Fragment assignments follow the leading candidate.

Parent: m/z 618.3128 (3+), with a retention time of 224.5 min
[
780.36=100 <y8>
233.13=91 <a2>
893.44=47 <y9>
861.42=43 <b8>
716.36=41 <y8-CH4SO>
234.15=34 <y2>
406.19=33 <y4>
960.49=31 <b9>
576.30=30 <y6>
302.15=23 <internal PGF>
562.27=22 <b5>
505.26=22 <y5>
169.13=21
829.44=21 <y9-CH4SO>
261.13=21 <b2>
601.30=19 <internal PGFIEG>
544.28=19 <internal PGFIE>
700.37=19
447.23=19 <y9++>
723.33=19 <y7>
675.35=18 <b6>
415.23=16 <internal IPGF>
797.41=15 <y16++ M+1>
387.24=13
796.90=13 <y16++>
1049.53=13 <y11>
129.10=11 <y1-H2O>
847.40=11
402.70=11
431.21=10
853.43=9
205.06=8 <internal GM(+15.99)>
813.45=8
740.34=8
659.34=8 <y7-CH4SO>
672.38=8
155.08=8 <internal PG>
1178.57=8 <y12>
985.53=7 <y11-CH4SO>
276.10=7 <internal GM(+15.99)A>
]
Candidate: M(+15.99)IPGFIEGVIGM(+15.99)AVGDSK [0.99]
Mods: oxidation on M1 and oxidation on M12
Monoisotopic mass: 1851.9111 Da
Explained intensity: 87%
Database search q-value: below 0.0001

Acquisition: Conditions of this sample: organism: Synechococcus; treatment: cyanophage infection. Proteins were digested with trypsin. The peptide ions were fragmented by HCD; the mass spectrometer was Q Exactive.